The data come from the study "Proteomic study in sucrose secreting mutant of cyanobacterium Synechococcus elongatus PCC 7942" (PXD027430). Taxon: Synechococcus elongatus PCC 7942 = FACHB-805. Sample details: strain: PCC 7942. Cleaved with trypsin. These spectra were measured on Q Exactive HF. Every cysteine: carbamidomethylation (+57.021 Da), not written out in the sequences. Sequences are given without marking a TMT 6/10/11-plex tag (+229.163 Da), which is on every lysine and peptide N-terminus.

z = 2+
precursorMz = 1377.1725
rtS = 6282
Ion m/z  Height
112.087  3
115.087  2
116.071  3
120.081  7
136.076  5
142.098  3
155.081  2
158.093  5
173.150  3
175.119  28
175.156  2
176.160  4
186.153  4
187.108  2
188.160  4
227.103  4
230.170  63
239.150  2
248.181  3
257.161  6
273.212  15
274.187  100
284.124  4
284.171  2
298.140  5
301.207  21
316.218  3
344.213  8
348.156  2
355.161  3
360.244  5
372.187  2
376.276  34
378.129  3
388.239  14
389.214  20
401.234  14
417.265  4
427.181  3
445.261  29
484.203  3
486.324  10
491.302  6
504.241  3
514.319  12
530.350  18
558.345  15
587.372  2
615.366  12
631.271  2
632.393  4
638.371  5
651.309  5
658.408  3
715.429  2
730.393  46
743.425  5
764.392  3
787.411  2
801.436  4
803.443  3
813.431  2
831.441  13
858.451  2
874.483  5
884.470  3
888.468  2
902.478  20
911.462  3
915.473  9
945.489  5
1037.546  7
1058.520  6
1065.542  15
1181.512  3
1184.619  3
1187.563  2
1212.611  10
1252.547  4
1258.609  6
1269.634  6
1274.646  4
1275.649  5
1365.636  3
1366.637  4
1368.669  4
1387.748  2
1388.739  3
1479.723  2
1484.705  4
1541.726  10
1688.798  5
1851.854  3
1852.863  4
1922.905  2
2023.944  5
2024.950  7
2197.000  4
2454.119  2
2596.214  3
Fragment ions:
175.119: y1
274.187: y2
389.214: y3
504.241: y4
651.309: y5
764.392: y6
911.462: y7
1187.563: y9
1258.609: y10
1484.705: y12
1541.726: y13
1688.798: y14
1851.854: y15
1922.905: y16
2023.944: y17
301.207: b1
388.239: b2
445.261: b3
558.345: b4
615.366: b5
730.393: b6
831.441: b7
902.478: b8
1065.542: b9
1212.611: b10
1269.634: b11
158.093: y1-NH3
257.161: y2-NH3
372.187: y3-NH3
813.431: b7-H2O
884.470: b8-H2O
273.212: a1
360.244: a2
417.265: a3
530.350: a4
587.372: a5
803.443: a7
874.483: a8
1037.546: a9
1184.619: a10
155.081: int(GP)
227.103: int(PE)
284.124: int(GPE)
298.140: int(PEA)
348.156: int(AEF)
355.161: int(GPEA)
378.129: int(FDD)
427.181: int(PEAE)
112.087: immonium R-NH3
120.081: immonium F
136.076: immonium Y
230.170: tag ion
1852.863: y15 13C
2024.950: y17 13C
Top hit: ASGIGDTAYFGPEAEFFIFDDVR
Posterior probability: 0.99
Monoisotopic mass: 2752.3224 Da
Precursor error: +2.9 ppm
Matched intensity: 73%
Bond coverage: 20 of 22
Observed mass: 2752.330 Da
Order not shown by the fragments: P12-E13, E15-F16